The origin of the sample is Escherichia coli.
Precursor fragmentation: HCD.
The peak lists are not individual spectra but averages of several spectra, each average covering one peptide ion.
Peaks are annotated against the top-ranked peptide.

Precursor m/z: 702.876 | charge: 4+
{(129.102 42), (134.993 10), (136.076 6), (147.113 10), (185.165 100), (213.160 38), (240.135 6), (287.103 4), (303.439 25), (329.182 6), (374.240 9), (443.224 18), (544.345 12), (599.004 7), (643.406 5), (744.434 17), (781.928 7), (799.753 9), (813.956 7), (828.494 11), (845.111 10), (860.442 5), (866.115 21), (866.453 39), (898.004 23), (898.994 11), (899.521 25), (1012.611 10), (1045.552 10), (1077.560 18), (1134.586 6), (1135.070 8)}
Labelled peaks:
  147.113 y1 +K
  374.240 y4 +GAV
  544.345 y6 +GI
  828.494 y9 +NAV
  1012.611 y11 +LA
  813.956 y16 2+
  898.004 y18 2+ +PA
  599.004 y18 3+
  1077.560 y21 2+ +PDM(+15.99)
  1134.586 y22 2+ +N
  866.115 y25 3+ +AEK
  213.160 b2 +LV
  129.102 y1-H2O
  1045.552 y21-CH4SO 2+
  185.165 a2
  329.182 internal AEK
  443.224 internal AEKN
  866.453 y25 3+ isotope
  1135.070 y22 2+ isotope
Match: LVAEKNPDM(+15.99)PADELEKLANAVGIGAVK
Match confidence: high
Formula: C122H206N32O41S
Calculated monoisotopic mass: 2807.4739 Da
Matched intensity: 74%
Backbone bonds with an ion: 10 of 26
Protein: Arginine--tRNA ligase (argS, P11875)
Protein positions: 404-430
Protein's organism: Escherichia coli
Residues whose order the peaks leave open: L1-V2, A3-K5, P7-M9, P10-A11, D12-K16, L17-A18, N19-V21, G22-I23, G24-V26